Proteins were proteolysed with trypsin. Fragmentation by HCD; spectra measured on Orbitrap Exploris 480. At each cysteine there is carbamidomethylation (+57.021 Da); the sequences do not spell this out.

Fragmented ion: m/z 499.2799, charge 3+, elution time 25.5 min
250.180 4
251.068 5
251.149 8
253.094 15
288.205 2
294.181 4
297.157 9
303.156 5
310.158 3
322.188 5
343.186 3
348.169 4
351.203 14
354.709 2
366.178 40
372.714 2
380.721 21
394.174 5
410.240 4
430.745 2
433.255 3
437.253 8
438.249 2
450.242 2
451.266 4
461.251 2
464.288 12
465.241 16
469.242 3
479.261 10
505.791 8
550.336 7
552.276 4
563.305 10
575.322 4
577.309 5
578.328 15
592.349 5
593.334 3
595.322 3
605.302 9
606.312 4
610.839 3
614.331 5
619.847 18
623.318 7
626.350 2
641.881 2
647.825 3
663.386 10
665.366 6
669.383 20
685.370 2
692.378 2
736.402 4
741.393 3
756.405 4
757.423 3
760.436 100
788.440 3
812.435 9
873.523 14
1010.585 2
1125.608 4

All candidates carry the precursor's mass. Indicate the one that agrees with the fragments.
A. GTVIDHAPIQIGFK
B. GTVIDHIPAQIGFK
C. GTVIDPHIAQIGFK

Answer: B

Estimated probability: 0.99
Fragment ions: [(294.18, "y2"), (351.20, "y3"), (464.29, "y4"), (592.35, "y5"), (663.39, "y6"), (760.44, "y7"), (380.72, "y7^2"), (873.52, "y8"), (1010.59, "y9"), (505.79, "y9^2"), (1125.61, "y10"), (563.31, "y10^2"), (619.85, "y11^2"), (669.38, "y12^2"), (623.32, "b6"), (736.40, "b7"), (575.32, "y5-NH3"), (610.84, "y11-H2O^2"), (605.30, "b6-H2O"), (303.16, "b6-H2O^2"), (595.32, "a6"), (251.15, "internal HI"), (253.09, "internal DH"), (297.16, "internal PAQ"), (366.18, "internal IDH"), (410.24, "internal IPAQ"), (479.26, "internal IDHI"), (614.33, "internal PAQIGF")]
Probably co-isolated: SVFLDYVR (2+, m/z 499.77): y3 437.25, y4 552.28, y5 665.37, y6 812.44